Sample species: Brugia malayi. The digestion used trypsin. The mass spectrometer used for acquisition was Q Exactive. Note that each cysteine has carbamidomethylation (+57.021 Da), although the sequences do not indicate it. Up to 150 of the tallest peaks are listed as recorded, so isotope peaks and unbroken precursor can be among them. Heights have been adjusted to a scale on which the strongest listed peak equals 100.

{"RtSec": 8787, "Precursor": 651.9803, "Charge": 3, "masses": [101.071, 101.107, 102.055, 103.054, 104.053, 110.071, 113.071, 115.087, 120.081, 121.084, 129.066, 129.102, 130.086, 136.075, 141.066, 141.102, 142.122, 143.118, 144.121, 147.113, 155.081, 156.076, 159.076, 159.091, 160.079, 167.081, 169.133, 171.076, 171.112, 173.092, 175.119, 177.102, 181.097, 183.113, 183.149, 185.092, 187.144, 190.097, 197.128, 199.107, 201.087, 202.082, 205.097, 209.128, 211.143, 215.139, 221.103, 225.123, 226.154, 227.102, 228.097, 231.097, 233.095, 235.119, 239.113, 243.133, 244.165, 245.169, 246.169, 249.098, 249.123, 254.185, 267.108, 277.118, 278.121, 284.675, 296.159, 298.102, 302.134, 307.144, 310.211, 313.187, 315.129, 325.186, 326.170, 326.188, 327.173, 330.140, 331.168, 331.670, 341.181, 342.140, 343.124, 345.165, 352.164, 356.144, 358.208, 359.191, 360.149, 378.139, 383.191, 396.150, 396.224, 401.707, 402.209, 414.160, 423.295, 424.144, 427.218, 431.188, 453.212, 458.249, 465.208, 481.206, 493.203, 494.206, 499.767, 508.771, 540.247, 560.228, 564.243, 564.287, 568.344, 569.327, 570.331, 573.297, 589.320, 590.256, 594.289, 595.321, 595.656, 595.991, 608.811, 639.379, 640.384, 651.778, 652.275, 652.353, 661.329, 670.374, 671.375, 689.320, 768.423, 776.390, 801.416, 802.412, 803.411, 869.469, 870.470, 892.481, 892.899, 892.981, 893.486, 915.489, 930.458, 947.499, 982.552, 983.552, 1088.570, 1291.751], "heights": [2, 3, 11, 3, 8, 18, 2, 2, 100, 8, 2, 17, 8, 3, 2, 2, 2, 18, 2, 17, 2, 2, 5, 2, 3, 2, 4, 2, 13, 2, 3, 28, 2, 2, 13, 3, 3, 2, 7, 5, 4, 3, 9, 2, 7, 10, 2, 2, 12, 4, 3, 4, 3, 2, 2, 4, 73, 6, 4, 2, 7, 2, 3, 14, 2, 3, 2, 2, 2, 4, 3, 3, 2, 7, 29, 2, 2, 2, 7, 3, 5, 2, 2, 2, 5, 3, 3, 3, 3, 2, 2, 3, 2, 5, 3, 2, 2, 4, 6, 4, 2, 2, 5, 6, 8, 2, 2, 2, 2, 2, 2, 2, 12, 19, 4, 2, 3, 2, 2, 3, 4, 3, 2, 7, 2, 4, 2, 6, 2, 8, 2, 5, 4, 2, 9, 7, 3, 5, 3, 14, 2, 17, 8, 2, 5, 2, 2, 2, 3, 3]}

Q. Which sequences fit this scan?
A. GFFEITGSNAEMTPIDPK
Confidence: almost certain

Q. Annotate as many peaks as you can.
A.
| m/z | ion |
|---|---|
| 101.11 | immonium K |
| 102.06 | immonium E |
| 104.05 | immonium M |
| 120.08 | immonium F |
| 121.08 | immonium F isotope |
| 129.10 | y1-18 |
| 130.09 | y1-17 |
| 141.07 | internal-TG-18 |
| 147.11 | y1 |
| 159.08 | internal-TG |
| 173.09 | internal-AE-28 |
| 177.10 | a2 |
| 181.10 | internal-TP-18 |
| 183.15 | internal-PI-28 |
| 187.14 | internal-IT-28 |
| 197.13 | internal-IT-18 |
| 199.11 | internal-TP |
| 201.09 | internal-AE |
| 202.08 | internal-SN |
| 205.10 | b2 |
| 211.14 | internal-PI |
| 215.14 | internal-IT |
| 225.12 | internal-EI-18 |
| 226.15 | y2-18 |
| 233.10 | internal-MT |
| 243.13 | internal-EI |
| 244.17 | y2 |
| 245.17 | y2 isotope |
| 249.12 | internal-FE-28 |
| 277.12 | internal-FE |
| 278.12 | internal-FE isotope |
| 315.13 | internal-NAE |
| 326.17 | internal-PID |
| 327.17 | internal-PID isotope |
| 330.14 | internal-GSNA |
| 341.18 | y3-18 |
| 352.16 | b3 |
| 359.19 | y3 |
| 360.15 | internal-TGSN |
| 427.22 | internal-TPID |
| 453.21 | a4 |
| 481.21 | b4 |
| 569.33 | y5 |
| 570.33 | y5 isotope |
| 594.29 | b5 |
| 670.37 | y6 |
| 671.38 | y6 isotope |
| 801.42 | y7 |
| 802.41 | y7 isotope |
| 803.41 | y7 2nd isotope |
| 930.46 | y8 |
Another precursor seems to contribute: VAPEEHPVLLTEAPLNPK (3+, m/z 652.03): b2 171.11, y3 358.21, y5 568.34, y6 639.38, y7 768.42, y8 869.47, y9 982.55, y12 1291.75